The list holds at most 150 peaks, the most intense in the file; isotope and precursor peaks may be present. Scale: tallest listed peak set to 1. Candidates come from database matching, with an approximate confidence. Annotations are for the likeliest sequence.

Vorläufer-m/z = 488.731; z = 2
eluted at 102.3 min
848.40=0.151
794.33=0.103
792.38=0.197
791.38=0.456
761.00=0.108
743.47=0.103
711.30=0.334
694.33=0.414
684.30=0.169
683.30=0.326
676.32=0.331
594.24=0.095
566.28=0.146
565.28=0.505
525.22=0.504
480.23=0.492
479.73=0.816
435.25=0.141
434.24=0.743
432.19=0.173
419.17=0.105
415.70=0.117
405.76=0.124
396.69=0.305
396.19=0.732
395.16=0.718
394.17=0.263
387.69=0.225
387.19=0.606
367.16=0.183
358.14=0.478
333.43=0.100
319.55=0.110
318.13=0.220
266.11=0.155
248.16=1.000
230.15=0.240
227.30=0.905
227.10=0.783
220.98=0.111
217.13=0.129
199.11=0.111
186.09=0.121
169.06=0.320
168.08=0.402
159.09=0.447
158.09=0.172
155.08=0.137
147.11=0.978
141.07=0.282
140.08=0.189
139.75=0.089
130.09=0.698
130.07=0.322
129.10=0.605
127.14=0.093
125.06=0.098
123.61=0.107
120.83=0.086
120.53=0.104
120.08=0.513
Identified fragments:
ion	m/z
y1	147.11
y2	248.16
y3	434.24
y4	565.28
y5	694.33
y6	791.38
y6(2+)	396.19
y7	848.40
b2	186.09
y1-H2O	129.10
y1-NH3	130.09
y2-H2O	230.15
y5-H2O	676.32
y6-H2O(2+)	387.19
y7-H2O(2+)	415.70
b2-H2O	168.08
b2-NH3	169.06
b3-NH3	266.11
b4-H2O	394.17
b4-NH3	395.16
b5-H2O	525.22
b6-H2O	711.30
a2	158.09
precursor-H2O(2+)	479.73
int. GP	155.08
int. PE-CO	199.11
int. PE	227.10
int. MW	318.13
int. PEM	358.14
int. MWT	419.17
Imm-W	159.09
y6-H2O(2+) iso1	387.69
y6(2+) iso1	396.69
y3 iso1	435.25
precursor-H2O(2+) iso1	480.23
y4 iso1	566.28
y6 iso1	792.38
Best candidate: QGPEMWTK
Probability: 99%
Mods: none | Molecular formula: C43H65N11O13S | Theoretical neutral mass: 975.4484 Da | Explained intensity: 77% | Bonds covered: 7 of 7 | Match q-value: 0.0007 | Precursor neutral mass: 975.447 Da

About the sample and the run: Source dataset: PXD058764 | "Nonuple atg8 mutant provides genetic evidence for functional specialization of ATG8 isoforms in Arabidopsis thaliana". The sample originates from Arabidopsis thaliana. Sample conditions: strain: Col-0; material: seedlings, 7-day-old; extract: streptavidin pull-down of biotinylated proteins, on-bead trypsin digest. Protein digestion was performed with trypsin. Acquired on Orbitrap Exploris 480 with HCD.